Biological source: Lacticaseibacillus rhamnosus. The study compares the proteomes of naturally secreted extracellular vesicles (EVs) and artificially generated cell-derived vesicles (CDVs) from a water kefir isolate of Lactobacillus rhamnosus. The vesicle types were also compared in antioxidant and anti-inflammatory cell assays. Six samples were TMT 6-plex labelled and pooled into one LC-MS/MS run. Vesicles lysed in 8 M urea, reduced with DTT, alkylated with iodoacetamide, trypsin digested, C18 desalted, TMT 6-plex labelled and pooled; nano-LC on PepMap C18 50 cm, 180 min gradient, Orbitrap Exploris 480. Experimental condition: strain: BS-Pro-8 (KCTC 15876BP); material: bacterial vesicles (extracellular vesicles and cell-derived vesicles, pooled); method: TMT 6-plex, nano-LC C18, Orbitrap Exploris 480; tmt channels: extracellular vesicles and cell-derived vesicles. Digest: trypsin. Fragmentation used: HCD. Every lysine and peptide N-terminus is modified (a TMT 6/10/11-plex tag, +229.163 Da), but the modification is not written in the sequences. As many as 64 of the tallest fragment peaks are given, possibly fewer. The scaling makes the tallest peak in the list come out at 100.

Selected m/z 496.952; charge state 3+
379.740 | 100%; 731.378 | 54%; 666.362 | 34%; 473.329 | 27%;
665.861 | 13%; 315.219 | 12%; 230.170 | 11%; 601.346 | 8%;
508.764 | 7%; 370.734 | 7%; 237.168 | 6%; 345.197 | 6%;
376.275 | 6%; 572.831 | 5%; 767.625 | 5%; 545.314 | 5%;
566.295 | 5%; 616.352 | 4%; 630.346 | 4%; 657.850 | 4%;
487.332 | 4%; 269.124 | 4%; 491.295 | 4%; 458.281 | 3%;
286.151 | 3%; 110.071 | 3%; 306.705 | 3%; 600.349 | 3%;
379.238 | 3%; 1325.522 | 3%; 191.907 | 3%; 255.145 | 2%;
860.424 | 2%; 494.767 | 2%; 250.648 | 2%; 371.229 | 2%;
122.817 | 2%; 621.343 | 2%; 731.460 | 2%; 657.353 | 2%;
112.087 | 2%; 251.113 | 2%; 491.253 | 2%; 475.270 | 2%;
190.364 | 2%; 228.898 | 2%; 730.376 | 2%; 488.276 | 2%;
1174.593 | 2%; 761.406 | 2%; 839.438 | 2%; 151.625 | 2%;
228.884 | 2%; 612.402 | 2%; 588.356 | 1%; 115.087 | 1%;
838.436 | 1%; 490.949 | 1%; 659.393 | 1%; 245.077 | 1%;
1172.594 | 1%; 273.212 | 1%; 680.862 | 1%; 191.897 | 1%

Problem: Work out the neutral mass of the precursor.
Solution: 1487.834 Da; that is (m/z − 1.00728) times 3.

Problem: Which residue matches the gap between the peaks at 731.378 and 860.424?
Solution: Observed difference: 129.046. Matching residue: glutamate (E). Residue mass: 129.043.

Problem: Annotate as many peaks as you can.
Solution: 112.087 imm R-NH3; 230.170 tag ion; 237.168 y2++; 245.077 DE internal; 286.151 ER internal; 306.705 y3-NH3++; 315.219 y3++; 345.197 b1; 370.734 y4-H2O++; 371.229 y4-NH3++; 376.275 y1; 379.740 y4++; 458.281 b2; 473.329 y2; 490.949 p-H2O+++; 508.764 b7++; 545.314 b3; 572.831 y8++; 588.356 a4; 612.402 y3-NH3; 616.352 b4; 731.378 b5; 860.424 b6

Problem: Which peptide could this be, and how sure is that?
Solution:
- DLSADERPK (prob. 0.99)

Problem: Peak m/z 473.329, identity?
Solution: m/z 473.329, ion y2, the last 2 residues (PK), charge 1+.

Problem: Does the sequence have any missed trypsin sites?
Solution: There are none.

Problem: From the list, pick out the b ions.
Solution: b1, b2, b3, b4, b5, b6 and b7.

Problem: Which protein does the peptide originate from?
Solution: Phenylalanine--tRNA ligase alpha subunit (pheS, A0AAP8LWM8), residues 50 to 58.